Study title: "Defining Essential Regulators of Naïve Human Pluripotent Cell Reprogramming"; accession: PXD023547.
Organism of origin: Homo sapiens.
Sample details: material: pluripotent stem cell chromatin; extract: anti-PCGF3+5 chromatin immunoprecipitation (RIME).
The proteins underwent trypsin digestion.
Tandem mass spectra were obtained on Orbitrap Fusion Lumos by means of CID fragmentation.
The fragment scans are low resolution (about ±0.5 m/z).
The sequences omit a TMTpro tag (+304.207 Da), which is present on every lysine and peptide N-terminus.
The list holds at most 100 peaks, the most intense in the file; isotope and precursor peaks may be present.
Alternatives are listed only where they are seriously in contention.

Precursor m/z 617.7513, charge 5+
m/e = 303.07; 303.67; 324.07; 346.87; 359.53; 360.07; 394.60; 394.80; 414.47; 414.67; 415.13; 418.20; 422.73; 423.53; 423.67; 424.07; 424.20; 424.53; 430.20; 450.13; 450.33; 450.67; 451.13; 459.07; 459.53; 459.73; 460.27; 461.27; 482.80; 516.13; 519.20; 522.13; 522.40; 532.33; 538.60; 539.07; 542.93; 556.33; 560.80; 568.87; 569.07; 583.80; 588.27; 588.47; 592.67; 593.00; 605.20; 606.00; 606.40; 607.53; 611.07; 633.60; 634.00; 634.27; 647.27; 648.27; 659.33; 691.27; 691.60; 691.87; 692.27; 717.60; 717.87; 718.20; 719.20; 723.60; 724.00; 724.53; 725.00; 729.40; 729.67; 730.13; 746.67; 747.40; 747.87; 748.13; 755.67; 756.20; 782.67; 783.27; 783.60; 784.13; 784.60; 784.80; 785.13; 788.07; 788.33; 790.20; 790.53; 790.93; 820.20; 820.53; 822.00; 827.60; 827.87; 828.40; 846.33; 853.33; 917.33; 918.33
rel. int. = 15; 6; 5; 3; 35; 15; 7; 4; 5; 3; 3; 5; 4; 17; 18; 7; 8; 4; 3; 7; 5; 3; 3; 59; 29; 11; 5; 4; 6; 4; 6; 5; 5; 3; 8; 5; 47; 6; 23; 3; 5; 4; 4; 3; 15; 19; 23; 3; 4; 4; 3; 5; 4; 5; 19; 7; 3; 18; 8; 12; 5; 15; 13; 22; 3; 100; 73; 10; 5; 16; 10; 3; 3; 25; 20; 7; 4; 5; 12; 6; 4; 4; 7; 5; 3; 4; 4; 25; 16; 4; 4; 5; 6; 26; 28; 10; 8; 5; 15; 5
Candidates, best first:
1. LNDAQAPKEEDNNKPGK (confidence 0.95)
Chemical formula: C109[13C]28H226N28[15N]8O42 | Precursor mass error: -5.1 ppm | Intensity explained: 30% | Backbone bonds with an ion: 8 of 16 | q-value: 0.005 | Species: Staphylococcus aureus | Stretches of unproven order: P7-K8, E9-K14, P15-K17
Fragment annotation: 303.07 (y(3)(2+)); 359.53 (b(4)(2+)); 418.20 (b(1)); 459.07 (b(6)(2+)); 532.33 (b(2)); 605.20 (y(3)); 606.00 (y(3)+i); 647.27 (b(3)); 648.27 (b(3)+i); 691.27 (y(10)(3+) or y(7)(2+)); 718.20 (b(4)); 719.20 (b(4)+i); 724.00 (b(8)(2+)); 827.60 (b(14)(3+)); 846.33 (b(5)); 917.33 (b(6)); 918.33 (b(6)+i)